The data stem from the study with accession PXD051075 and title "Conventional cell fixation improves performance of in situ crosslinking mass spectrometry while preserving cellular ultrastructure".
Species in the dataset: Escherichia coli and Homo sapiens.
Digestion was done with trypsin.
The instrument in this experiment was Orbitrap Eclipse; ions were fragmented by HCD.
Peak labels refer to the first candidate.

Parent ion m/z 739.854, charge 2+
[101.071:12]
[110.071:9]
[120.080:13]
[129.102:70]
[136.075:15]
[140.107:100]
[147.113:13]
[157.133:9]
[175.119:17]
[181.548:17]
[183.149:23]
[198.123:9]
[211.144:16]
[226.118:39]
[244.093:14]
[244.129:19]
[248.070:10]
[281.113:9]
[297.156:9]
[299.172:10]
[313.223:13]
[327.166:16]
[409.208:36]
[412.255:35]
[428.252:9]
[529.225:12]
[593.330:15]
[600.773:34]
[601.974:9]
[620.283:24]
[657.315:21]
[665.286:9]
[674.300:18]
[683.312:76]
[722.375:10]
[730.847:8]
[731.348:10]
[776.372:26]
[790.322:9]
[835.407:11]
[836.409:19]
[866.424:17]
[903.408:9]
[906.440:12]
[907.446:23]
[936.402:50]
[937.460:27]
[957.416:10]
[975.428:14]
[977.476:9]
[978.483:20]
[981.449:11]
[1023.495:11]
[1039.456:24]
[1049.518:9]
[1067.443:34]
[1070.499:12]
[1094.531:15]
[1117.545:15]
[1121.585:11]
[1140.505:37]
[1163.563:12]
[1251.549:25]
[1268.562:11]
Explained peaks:
y11++	683.312
y9	1140.505
y3	409.208
y8	1039.456
a2	183.149
b11++	657.315
y11-H2O++	674.300
b2	211.144
PQT internal	327.166
y4	593.330
imm(F)	120.080
imm(Q)	101.071
b9	1070.499
PQTSD internal	529.225
y10	1268.562
precursor-H2O++ M+1	731.348
y5	722.375
y2	281.113
K[Propionyl]KD internal	428.252
precursor-H2O++	730.847
Possible sequences:
1) LPQTSDDEK[Propionyl]KDF 85%
2) LPQTSDDEKK[Propionyl]DF 5%
Localization is not certain.
PTMs: propionylation on K9; Formula: C64H99N15O25; Share of listed intensity explained: 31%; Bonds covered: 9 of 11; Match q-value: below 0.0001; Protein match: SRA stem-loop-interacting RNA-binding protein, mitochondrial (SLIRP, Q9GZT3); Residues: 98-109; Species: Homo sapiens; Order not fixed by the main ion series: S5-D7